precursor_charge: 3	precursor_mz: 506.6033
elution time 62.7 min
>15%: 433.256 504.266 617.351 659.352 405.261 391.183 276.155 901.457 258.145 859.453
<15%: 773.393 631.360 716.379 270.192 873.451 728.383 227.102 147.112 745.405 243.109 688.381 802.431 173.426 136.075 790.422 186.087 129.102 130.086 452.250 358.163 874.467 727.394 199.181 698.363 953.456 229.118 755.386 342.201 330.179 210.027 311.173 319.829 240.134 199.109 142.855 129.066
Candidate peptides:
- RLYPEGGQLLDEK, 0.99
PTMs: none
Molecular formula: C67H108N18O22
Calculated monoisotopic mass: 1516.7886 Da
Precursor mass error: -0.3 ppm
Intensity explained: 92%
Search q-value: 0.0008
Protein match: Sestrin-2 (SESN2, P58004)
Protein positions: 354-366
Organism: Homo sapiens
Order not shown by the fragments: R1-L2, P4-E5
Fragment assignments:
mz,ion
129.102,y1-H2O
130.086,y1-NH3
136.075,Y immonium
147.112,y1
186.087,GQ internal
199.109,PE-CO internal
227.102,PE internal
229.118,LD internal
243.109,GGQ internal
258.145,y2-H2O
270.192,b2
276.155,y2
330.179,b5 2+
342.201,LLD internal
358.163,LDE internal
391.183,y3
405.261,a3
433.256,b3
504.266,y4
617.351,y5
631.360,a5
659.352,b5
688.381,a6
698.363,b6-H2O
716.379,b6
727.394,y6-H2O
728.383,y6-NH3
745.405,y6
755.386,b7-H2O
773.393,b7
802.431,y7
859.453,y8
901.457,b8

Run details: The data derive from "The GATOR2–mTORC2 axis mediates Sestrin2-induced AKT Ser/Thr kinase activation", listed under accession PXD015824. The sample was sourced from Homo sapiens. Experimental condition: strain: HepG2; material: cell lysate; extract: anti-Flag pull-down; time: 24 h after adenovirus. Protease used: trypsin. Spectra were acquired by HCD fragmentation; the instrument was Orbitrap Fusion.